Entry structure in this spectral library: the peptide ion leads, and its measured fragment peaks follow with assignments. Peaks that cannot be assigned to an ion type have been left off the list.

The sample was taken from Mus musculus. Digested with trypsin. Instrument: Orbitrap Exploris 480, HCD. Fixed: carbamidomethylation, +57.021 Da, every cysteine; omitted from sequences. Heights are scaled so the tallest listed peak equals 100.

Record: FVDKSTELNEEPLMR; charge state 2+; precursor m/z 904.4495
120.081 33 F immonium
175.119 19 y1
219.149 42 a2
244.129 42 int(DK)
247.144 15 b2
289.134 3 y2-NH3
306.159 4 y2
313.149 3 int(DKS-H2O)
331.162 4 int(DKS)
343.197 3 int(VDK)
362.170 13 b3
419.244 2 y3
490.266 7 b4
499.269 9 y4-NH3
516.296 51 y4
559.291 5 b5-H2O
577.297 15 b5
645.338 21 y5
660.333 4 b6-H2O
678.343 3 b6
714.857 3 y12-H2O^2
723.865 16 y12^2
756.376 3 y6-H2O
772.369 4 y13-H2O^2
774.381 16 y6
781.378 15 y13^2
789.379 3 b7-H2O
807.385 5 b7
830.909 5 y14^2
871.398 4 y7-NH3
888.423 38 y7
895.439 7 p-H2O^2
920.473 3 b8
1001.507 43 y8
1112.530 4 y9-H2O
1130.549 32 y9
1213.589 3 y10-H2O
1214.573 3 y10-NH3
1231.597 55 y10
1292.602 4 b11
1300.620 10 y11-H2O
1318.629 100 y11
1446.729 9 y12
1561.749 20 y13
Certainty: 0.99

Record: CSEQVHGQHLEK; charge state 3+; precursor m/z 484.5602
110.071 100 H immonium
129.102 47 y1-H2O
130.086 24 y1-NH3
133.043 28 a1
147.113 26 y1
220.074 13 a2
230.061 4 b2-H2O
248.068 4 b2
258.145 16 y2-H2O
276.156 8 y2
323.147 12 int(HGQ)
345.142 4 int(SEQ)
389.240 4 y3
424.721 21 y7^2
478.884 5 p-NH3^3
523.223 4 b9-H2O^2
526.298 7 y4
529.772 11 y9-NH3^2
532.223 6 b9^2
593.794 5 y10-H2O^2
602.807 5 y10^2
646.319 13 y11^2
711.381 22 y6
848.431 14 y7
947.516 5 y8
Certainty: 0.99

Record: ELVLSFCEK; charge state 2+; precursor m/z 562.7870
120.081 100 F immonium
129.102 76 y1-H2O
130.086 31 y1-NH3
133.043 11 C(cam) immonium
147.113 41 y1
215.139 47 a2
225.124 9 b2-H2O
243.133 24 b2
258.144 8 y2-H2O
276.156 7 y2
342.204 7 b3
436.185 20 y3
583.252 13 y4
670.284 34 y5
783.369 27 y6
882.443 17 y7
Certainty: 0.99

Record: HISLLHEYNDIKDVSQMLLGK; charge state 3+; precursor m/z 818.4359
110.071 92 H immonium
129.102 40 y1-H2O
130.086 9 y1-NH3
136.076 7 Y immonium
147.113 19 y1
186.123 10 y2-H2O
187.107 5 y2-NH3
199.180 5 int(LL-CO)
201.123 5 int(IS)
204.134 48 y2
216.097 8 int(SQ)
223.155 100 a2
227.174 4 int(LL)
251.150 68 b2
267.110 6 int(HE)
317.218 34 y3
338.183 6 b3
347.135 5 int(SQM)
351.208 7 b6^2
415.730 17 b7^2
423.272 6 a4
430.300 13 y4
433.256 6 b4-H2O
451.266 18 b4
460.221 5 int(SQML)
497.260 6 b8^2
536.352 5 a5
559.816 8 y10^2
561.341 9 y5
564.349 20 b5
611.796 46 b10^2
668.335 5 b11^2
673.412 4 a6
701.408 10 b6
776.427 18 y7
781.381 10 b13-NH3^2
789.901 11 b13^2
812.425 7 y14^2
830.450 13 b7
839.434 5 b14^2
875.508 8 y8
945.473 12 y16^2
990.525 25 y9
993.510 8 b8
1002.011 4 y17^2
1012.495 5 b17^2
1093.559 5 y19-NH3^2
1102.083 20 y19^2
1102.575 30 y19^2 13C
1118.622 20 y10
1158.617 4 y20^2
1222.582 20 b10
1231.703 5 y11
1335.673 13 b11
1460.768 5 y13
1623.823 4 y14
Certainty: 0.99